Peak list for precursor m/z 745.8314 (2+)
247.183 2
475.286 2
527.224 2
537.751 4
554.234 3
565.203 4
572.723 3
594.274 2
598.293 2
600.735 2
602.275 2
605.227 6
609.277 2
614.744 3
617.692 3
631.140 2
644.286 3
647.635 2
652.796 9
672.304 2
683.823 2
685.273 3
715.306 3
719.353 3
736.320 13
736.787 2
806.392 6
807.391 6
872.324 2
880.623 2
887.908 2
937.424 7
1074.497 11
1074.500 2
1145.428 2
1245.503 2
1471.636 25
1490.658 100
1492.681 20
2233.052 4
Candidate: WTEHMSEDQTVK
Estimated probability: 0.99
Other candidates: nothing close
Chemical formula: C63H95N17O23S; Monoisotopic mass: 1489.6507 Da; Measured neutral mass: 1489.648 Da; Order not shown by the fragments: E7-D8, V11-K12
Annotation:
mz,ion
475.286,y4
719.353,y6 +ED
806.392,y7 +S
937.424,y8 +M
1074.497,y9 +H
537.751,y9²⁺
602.275,y10²⁺ +E
652.796,y11²⁺ +T
554.234,b4
685.273,b5 +M
572.723,b9²⁺
1245.503,b10 +T
644.286,y11-NH3²⁺
614.744,b10-NH3²⁺
1490.658,prec

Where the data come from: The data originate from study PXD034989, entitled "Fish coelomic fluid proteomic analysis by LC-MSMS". The proteins had been digested by trypsin. MS used: timsTOF Pro.